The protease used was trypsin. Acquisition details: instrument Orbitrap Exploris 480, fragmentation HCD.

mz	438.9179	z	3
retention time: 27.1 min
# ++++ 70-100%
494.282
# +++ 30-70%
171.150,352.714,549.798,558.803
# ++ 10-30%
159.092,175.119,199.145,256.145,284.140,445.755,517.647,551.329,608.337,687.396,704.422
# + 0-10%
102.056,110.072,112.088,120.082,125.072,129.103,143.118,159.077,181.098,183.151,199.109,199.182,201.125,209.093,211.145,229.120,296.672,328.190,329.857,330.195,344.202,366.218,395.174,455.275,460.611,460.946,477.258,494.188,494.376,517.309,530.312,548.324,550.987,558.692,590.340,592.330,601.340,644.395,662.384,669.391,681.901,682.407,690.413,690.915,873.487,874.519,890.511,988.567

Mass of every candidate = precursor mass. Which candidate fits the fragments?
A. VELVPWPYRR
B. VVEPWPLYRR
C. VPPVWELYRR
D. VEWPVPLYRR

Selected: B, VVEPWPLYRR. Compare the matched b and y ions: 4 for A, 10 for B, 3 for C and 6 for D.

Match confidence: firm
Fragment annotation: {"494.282": "y3", "171.150": "a2", "558.803": "y8^2+", "549.798": "y8-H2O^2+", "352.714": "y5^2+", "608.337": "y9^2+", "704.422": "y5", "199.145": "b2", "159.092": "immonium W", "175.119": "y1", "687.396": "y5-NH3", "445.755": "y6^2+", "284.140": "int. PW", "256.145": "int. PW-CO", "201.125": "int. VE-CO", "229.120": "int. VE", "590.340": "y4-NH3", "530.312": "int. PLYR", "344.202": "y5-NH3^2+", "329.857": "y7^3+", "890.511": "y6", "102.056": "immonium E", "211.145": "int. PL", "183.151": "int. PL-CO", "112.088": "immonium R-NH3", "328.190": "b3", "477.258": "y3-NH3"}